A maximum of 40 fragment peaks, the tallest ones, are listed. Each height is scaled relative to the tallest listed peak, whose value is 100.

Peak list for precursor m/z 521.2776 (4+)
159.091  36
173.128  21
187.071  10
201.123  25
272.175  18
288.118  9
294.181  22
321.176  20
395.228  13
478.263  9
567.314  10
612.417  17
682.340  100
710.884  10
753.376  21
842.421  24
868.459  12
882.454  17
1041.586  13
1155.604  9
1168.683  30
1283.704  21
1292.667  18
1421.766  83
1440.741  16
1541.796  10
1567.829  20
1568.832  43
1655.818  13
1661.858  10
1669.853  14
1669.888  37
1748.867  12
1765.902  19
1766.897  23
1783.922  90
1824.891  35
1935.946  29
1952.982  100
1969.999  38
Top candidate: LWNTFHDGDRVEPIVRK
Probability: 90%
Formula: C94H144N28O26; Monoisotopic mass: 2081.0807 Da; Protein: NADP-dependent oxidoreductase domain-containing protein (SMACR_04649, A0A8S8ZGR5); Organism: Sordaria macrospora; Neutral mass: 2081.081 Da; Order not shown by the fragments: L1-T4, G8-E12, P13-K17
Labelled peaks: 159.091 is Imm-W, 1168.683 is y10, 1766.897 is y15-NH3 isotope, 1283.704 is y11, 1567.829 is y13, 1765.902 is y15-NH3, 272.175 is a2, 612.417 is y5, 710.884 is y12²⁺

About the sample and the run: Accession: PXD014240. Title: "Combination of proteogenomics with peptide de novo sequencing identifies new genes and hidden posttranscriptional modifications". Species sampled: Sordaria macrospora. Recorded for this sample: strain: R19027 (wild type); genotype: wild type; genome: PRJNA391581; material: mycelium; time: 7 days; medium: BMM liquid medium; method: trypsin digestion, pH 8. Proteins were proteolysed with trypsin.